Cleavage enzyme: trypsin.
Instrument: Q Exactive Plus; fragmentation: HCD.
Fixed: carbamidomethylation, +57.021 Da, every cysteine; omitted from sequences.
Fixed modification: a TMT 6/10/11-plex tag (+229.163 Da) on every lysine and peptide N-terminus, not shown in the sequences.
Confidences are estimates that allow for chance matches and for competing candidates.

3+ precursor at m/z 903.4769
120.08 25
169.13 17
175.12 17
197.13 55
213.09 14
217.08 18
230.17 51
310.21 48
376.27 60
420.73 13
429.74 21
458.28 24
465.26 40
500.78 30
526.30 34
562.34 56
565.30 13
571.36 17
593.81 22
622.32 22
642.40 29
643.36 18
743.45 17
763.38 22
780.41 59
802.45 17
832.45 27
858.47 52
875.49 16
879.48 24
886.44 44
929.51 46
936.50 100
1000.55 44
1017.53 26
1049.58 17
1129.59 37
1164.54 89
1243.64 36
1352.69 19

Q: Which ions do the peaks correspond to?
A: int(TD) 217.08, cleaved tag 230.17, y(1) 376.27, b(2) 458.28, y(3) 562.34, b(3) 571.36, b(4) 642.40, b(5) 743.45, y(4)-NH3 763.38, y(4) 780.41, b(6) 858.47, y(5) 879.48, b(7) 929.51, y(6) 936.50, b(8) 1000.55, y(7) 1049.58, b(9) 1129.59, b(11) 1243.64, y(10) 1352.69

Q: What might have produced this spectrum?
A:
- VELATDAAEGGLSDTLGVW[Dioxidation]GEK 0.90

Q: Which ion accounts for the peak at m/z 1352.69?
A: That's y(10) at m/z 1352.69, in other words the last 10 residues (SDTLGVWGEK), charge 1+.

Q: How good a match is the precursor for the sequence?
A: The error is +4.8 ppm relative to the theoretical m/z of 903.4725.

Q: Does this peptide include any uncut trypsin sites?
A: No site was missed.

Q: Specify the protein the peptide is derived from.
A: thioredoxin-dependent peroxiredoxin (EKJ_04890, A0A3T1CFB0), residues 90 to 111; number of other genes with the same peptide: 1.